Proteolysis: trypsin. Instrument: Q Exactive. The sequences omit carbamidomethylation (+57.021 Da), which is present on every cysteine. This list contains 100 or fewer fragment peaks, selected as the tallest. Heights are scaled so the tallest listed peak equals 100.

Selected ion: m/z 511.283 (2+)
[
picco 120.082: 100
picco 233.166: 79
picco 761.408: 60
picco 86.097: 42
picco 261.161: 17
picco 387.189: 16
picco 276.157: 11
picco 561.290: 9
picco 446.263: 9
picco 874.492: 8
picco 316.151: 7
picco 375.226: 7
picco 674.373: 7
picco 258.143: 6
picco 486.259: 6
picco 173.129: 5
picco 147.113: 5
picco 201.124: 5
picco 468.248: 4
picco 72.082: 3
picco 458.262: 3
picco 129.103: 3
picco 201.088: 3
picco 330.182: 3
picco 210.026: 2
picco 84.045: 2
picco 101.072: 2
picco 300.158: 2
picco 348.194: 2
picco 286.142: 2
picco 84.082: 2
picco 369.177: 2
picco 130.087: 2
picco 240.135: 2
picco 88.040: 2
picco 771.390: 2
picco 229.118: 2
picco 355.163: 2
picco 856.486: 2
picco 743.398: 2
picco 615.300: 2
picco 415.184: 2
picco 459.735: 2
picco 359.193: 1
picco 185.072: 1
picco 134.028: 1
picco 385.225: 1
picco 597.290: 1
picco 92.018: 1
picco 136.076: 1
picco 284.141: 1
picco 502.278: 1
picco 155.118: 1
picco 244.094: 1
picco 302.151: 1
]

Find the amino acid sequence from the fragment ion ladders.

The precursor's neutral mass is 1020.551 Da, given m/z 511.283 and charge 2+.

With water plus a proton (19.018) as the starting point, the y ladder from the C-terminus reads:
y1 147.113: +128.095 = K
y2 276.157: +129.044 = E
y3 375.226: +99.069 = V
y4 446.263: +71.037 = A
y5 561.290: +115.027 = D
y6 674.373: +113.083 = L/I
y7 761.408: +87.035 = S
y8 874.492: +113.084 = L/I
Step from the final y ion to the whole peptide (MH+): 147.07 = F

b ladder as read from the N-terminus, with a proton (1.007) as the base:
b2 261.161: +260.154 = a gap (could be F + L/I, in either order)
b3 348.194: +87.033 = S

Calculated mass 1020.549 Da; matched peptide FLSIDAVEK. Telling L from I takes more than these masses.

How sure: 99%
Labelled peaks: y1+ at 147.113 | y2+ at 276.157 | y3+ at 375.226 | y4+ at 446.263 | y5+ at 561.290 | y6+ at 674.373 | y7+ at 761.408 | y8+ at 874.492 | b2+ at 261.161 | b3+ at 348.194 | y1-H2O+ at 129.103 | y1-NH3+ at 130.087 | y2-H2O+ at 258.143 | y7-H2O+ at 743.398 | y8-H2O+ at 856.486 | b3-H2O+ at 330.182 | a2+ at 233.166 | precursor-H2O++ at 502.278 | int(LS-CO) at 173.129 | int(LS) at 201.124 | int(ID) at 229.118 | int(DAV) at 286.142 | int(IDA) at 300.158 | int(SID) at 316.151 | int(SIDA) at 387.189 | int(DAVE) at 415.184 | imm V at 72.082 | imm E-H2O at 84.045 | imm K-NH3 at 84.082 | imm L/I at 86.097 | imm D at 88.040 | imm F at 120.082